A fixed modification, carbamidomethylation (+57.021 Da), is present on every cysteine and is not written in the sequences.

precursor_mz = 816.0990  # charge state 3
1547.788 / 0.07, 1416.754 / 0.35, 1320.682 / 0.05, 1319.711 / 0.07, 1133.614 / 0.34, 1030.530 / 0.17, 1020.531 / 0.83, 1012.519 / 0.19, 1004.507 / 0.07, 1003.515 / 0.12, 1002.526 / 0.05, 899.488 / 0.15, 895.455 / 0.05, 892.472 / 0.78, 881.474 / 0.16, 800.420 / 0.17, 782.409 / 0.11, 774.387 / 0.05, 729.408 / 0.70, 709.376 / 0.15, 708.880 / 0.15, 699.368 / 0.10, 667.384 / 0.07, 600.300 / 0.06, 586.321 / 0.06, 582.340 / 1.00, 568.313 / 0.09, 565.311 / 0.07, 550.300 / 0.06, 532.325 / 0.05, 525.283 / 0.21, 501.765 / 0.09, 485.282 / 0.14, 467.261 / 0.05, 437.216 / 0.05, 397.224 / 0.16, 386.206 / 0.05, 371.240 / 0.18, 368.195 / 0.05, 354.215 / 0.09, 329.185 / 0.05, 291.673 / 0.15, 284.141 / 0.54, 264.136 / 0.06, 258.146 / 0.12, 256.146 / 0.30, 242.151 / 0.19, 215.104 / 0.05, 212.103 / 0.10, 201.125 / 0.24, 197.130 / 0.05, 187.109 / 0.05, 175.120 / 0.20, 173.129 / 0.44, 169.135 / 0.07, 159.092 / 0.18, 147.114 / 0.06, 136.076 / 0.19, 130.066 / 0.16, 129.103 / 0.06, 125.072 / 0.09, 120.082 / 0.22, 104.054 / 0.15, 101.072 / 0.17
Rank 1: TVGAGSLVDVMPWLQYFPNPVR
Chance of being right: 99%
Modified residues: none
Calculated monoisotopic mass: 2445.2515 Da
Mass error: +9.7 ppm
Protein's organism: Homo sapiens
Peak identities: 101.072 = Imm-Q, 104.054 = Imm-M, 120.082 = Imm-F, 136.076 = Imm-Y, 159.092 = Imm-W, 169.135 = int PV-CO, 173.129 = a2, 175.120 = y1, 187.109 = int VD-CO, 197.130 = int PV, 201.125 = b2, 212.103 = int PN, 215.104 = int VD, 242.151 = int LQ, 256.146 = int PW-CO, 258.146 = b3, 284.141 = int PW, 291.673 = y5^2, 329.185 = b4, 354.215 = y3-NH3, 368.195 = b5-H2O, 371.240 = y3, 386.206 = b5, 397.224 = int PWL, 485.282 = y4, 525.283 = int PWLQ, 565.311 = y5-NH3, 568.313 = b7-H2O, 582.340 = y5, 586.321 = b7, 667.384 = b8-H2O, 708.880 = y11^2, 709.376 = y11^2 iso1, 729.408 = y6, 782.409 = b9-H2O, 800.420 = b9, 881.474 = b10-H2O, 892.472 = y7, 899.488 = b10, 1003.515 = y8-NH3, 1012.519 = b11-H2O, 1020.531 = y8, 1030.530 = b11, 1133.614 = y9, 1416.754 = y11, 1547.788 = y12

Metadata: Material from Homo sapiens was analysed. Experimental condition: material: cell line; strain: A2780. Proteolysis: trypsin. The technique used to fragment the peptides was HCD.